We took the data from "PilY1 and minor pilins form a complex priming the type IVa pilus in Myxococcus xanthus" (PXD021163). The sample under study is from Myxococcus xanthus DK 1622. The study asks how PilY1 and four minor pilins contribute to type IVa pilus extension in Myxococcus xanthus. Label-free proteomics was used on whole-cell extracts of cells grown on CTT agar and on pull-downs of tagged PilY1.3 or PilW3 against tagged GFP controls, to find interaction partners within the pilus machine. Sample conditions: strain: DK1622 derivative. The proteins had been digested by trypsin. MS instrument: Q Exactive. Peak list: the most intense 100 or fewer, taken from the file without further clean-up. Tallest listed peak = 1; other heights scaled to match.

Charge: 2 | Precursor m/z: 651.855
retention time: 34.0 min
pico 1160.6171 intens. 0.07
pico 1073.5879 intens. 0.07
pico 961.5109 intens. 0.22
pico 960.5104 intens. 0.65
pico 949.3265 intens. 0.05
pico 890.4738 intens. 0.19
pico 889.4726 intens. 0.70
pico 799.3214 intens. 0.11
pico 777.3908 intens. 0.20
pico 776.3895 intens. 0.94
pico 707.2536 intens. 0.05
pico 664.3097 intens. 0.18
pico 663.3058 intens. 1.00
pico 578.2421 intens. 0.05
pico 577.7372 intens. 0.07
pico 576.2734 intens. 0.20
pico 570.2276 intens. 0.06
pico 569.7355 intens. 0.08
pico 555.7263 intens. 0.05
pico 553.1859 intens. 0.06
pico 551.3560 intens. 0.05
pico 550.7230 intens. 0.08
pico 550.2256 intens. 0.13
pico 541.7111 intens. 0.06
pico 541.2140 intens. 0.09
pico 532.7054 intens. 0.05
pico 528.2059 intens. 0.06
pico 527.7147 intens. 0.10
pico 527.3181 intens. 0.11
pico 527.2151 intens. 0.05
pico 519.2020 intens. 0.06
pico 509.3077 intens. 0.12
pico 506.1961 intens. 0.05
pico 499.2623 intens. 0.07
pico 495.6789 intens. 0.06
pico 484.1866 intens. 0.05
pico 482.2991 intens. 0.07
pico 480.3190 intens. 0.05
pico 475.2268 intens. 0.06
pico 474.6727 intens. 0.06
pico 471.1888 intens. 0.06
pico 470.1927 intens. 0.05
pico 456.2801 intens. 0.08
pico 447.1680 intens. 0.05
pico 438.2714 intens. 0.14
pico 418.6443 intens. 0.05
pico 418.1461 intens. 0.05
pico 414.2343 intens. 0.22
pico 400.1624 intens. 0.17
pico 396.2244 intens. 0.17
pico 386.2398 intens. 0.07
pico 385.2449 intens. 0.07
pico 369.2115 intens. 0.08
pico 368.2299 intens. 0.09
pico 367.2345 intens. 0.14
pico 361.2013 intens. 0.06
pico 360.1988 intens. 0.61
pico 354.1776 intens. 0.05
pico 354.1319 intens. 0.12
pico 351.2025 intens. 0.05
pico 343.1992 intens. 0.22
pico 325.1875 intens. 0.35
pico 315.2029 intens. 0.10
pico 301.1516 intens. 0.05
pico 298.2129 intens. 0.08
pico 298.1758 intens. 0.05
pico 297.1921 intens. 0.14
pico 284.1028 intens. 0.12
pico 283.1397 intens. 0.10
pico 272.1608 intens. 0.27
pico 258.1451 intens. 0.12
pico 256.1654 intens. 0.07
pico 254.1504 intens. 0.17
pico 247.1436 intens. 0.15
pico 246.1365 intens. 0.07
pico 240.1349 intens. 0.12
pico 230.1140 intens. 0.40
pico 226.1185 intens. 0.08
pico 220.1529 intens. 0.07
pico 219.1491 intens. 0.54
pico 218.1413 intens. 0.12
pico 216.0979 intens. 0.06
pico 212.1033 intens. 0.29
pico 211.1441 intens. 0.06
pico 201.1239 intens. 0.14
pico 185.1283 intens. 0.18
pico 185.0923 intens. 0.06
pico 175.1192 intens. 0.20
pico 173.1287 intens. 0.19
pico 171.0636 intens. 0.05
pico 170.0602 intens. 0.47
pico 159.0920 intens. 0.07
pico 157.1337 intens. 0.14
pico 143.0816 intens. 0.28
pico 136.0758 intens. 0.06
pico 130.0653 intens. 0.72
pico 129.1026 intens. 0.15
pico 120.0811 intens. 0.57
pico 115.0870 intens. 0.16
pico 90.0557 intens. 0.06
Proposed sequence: AASLALLSTDGQR
Confidence: very strong
Modifications: none
Elemental formula: C54H95N17O20
Calculated mass: 1301.6939 Da
Explained intensity: 56%
Backbone bonds with an ion: 10 of 12
Taxon: Myxococcus xanthus
Precursor neutral mass: 1301.695 Da
Order taken from the database: G11-Q12
Assigned peaks:
m/z 115.0870: a2+
m/z 143.0816: b2+
m/z 157.1337: internal LA-CO
m/z 173.1287: internal SL-CO
m/z 175.1192: y1+
m/z 185.1283: internal LA
m/z 201.1239: internal SL
m/z 212.1033: b3-H2O+
m/z 230.1140: b3+
m/z 254.1504: internal ASL-H2O
m/z 272.1608: internal ASL
m/z 298.2129: internal LAL
m/z 315.2029: a4+
m/z 325.1875: b4-H2O+
m/z 343.1992: b4+
m/z 360.1988: y3+
m/z 361.2013: y3+ iso1
m/z 385.2449: internal SLAL
m/z 386.2398: a5+
m/z 396.2244: b5-H2O+
m/z 414.2343: b5+
m/z 475.2268: y4+
m/z 509.3077: b6-H2O+
m/z 527.3181: b6+
m/z 576.2734: y5+
m/z 663.3058: y6+
m/z 664.3097: y6+ iso1
m/z 776.3895: y7+
m/z 777.3908: y7+ iso1
m/z 889.4726: y8+
m/z 890.4738: y8+ iso1
m/z 960.5104: y9+
m/z 961.5109: y9+ iso1
m/z 1073.5879: y10+
m/z 1160.6171: y11+